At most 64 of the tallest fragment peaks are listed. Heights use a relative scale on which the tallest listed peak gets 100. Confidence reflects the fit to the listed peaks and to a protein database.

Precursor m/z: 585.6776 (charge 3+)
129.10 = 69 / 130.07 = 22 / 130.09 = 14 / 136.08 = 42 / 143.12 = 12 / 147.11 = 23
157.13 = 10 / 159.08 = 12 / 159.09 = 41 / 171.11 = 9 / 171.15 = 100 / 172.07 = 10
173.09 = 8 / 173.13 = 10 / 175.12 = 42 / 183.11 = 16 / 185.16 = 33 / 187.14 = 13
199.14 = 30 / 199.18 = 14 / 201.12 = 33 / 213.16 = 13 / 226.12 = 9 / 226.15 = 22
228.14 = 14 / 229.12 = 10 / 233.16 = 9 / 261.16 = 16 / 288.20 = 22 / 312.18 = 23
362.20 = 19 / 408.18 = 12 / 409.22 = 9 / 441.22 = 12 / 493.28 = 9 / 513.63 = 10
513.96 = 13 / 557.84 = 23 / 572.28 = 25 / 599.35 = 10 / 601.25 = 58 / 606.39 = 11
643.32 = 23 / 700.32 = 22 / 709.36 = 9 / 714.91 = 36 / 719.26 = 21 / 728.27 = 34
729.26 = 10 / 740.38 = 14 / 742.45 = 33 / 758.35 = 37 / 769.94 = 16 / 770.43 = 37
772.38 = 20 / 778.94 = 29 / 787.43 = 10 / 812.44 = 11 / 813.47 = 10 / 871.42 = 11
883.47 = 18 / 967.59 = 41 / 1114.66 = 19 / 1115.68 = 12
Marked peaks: {"y(1) +K": 147.11, "y(2) +N": 261.16, "y(3) +T": 362.20, "y(7)": 742.45, "y(9) +PK": 967.59, "y(10) +F": 1114.66, "y(10)^2": 557.84, "y(14)^2": 714.91, "y(15)^2 +Q": 778.94, "b(2) +VV": 199.14, "y(1)-18": 129.10, "y(1)-17": 130.09, "y(3)-17^2": 173.09, "y(15)-18^2": 769.94, "a(2)": 171.15}
Interpretation: VVQGGSIFPKPALVTNK
How sure: 99%
Modifications: none
Formula: C81H135N21O22
Precursor error: +1.1 ppm
Bonds covered: 8 of 16
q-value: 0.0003
Precursor neutral mass: 1754.011 Da

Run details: Digestion: trypsin.